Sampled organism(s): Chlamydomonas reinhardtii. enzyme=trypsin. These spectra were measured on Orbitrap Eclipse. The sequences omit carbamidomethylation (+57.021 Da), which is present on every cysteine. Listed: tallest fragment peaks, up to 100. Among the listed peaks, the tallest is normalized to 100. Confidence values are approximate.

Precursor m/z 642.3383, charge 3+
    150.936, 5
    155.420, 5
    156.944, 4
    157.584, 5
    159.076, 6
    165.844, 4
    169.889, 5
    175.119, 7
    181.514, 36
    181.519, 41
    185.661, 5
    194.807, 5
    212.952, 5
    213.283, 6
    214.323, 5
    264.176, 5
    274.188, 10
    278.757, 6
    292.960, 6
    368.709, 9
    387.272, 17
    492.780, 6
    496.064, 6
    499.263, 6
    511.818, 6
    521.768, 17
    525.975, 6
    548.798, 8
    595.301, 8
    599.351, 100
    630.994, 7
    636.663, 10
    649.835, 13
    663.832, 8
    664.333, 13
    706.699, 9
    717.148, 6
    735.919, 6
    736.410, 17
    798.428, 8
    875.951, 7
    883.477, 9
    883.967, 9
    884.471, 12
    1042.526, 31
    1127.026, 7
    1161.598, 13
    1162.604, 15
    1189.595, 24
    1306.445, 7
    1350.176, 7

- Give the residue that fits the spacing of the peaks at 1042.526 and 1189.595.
  Measured gap 147.069 versus residue mass 147.068: a match to phenylalanine (F).

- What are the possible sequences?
  SAATNRVEVNFHPDLVR
How sure: 99%

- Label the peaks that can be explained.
  b2+ at 159.076, y1+ at 175.119, y2+ at 274.188, y6++ at 368.709, y3+ at 387.272, y8++ at 499.263, b10++ at 521.768, y9++ at 548.798, b11++ at 595.301, y5+ at 599.351, precursor-NH3+++ at 636.663, b12++ at 663.832, y6+ at 736.410, b16++ at 875.951, y7+ at 883.477, y15++ at 883.967, y15++ M+1 at 884.471, b10+ at 1042.526, a11+ at 1161.598, a11+ M+1 at 1162.604, b11+ at 1189.595